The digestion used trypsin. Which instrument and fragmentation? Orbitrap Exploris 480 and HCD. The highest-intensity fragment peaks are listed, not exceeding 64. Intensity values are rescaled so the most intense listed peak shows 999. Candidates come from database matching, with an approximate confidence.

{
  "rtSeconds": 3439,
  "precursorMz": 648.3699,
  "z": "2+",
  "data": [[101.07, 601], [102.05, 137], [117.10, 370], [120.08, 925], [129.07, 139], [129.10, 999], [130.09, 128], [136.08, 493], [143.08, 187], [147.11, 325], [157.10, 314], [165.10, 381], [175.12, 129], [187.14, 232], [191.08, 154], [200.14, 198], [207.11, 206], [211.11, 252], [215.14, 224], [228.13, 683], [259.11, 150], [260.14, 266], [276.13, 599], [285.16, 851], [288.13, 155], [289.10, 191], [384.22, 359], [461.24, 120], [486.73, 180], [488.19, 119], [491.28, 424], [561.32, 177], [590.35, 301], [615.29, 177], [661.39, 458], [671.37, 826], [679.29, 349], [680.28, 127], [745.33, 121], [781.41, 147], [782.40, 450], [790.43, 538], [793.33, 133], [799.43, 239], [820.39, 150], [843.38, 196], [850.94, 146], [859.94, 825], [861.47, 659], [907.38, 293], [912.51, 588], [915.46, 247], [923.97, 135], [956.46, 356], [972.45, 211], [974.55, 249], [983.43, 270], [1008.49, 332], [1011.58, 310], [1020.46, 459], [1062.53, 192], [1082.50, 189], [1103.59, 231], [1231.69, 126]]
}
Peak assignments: y1 +K (147.11) | y4 +QAD (461.24) | y6 +PI (671.37) | y7 +Q (799.43) | y8 +I (912.51) | y9 +V (1011.58) | b2 +GV (157.10) | b3 +Q (285.16) | b4 +V (384.22) | y1-NH3 (130.09) | y7-H2O (781.41) | y7-NH3 (782.40) | y10-H2O++ (561.32) | a2 (129.10) | immonium Q (101.07)
First choice: GVQVIQPIQADK
Estimated confidence: 99%
Modifications: none
Calculated monoisotopic mass: 1294.7245 Da
Cleavages seen: 7 of 11
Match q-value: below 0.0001
Stretches of unproven order: G1-V2, P7-I8, Q9-D11
Looks chimeric with: VQC[Carbamidomethyl]QAQKELAEAVGSTVK, 3+, precursor 649.34. Ions: b2 (228.13) | y5 (491.28) | y6 (590.35) | y7 (661.39) | y8 (790.43) | y9 (861.47) | b8 (972.45) | y10 (974.55) | y11 (1103.59) | y12 (1231.69)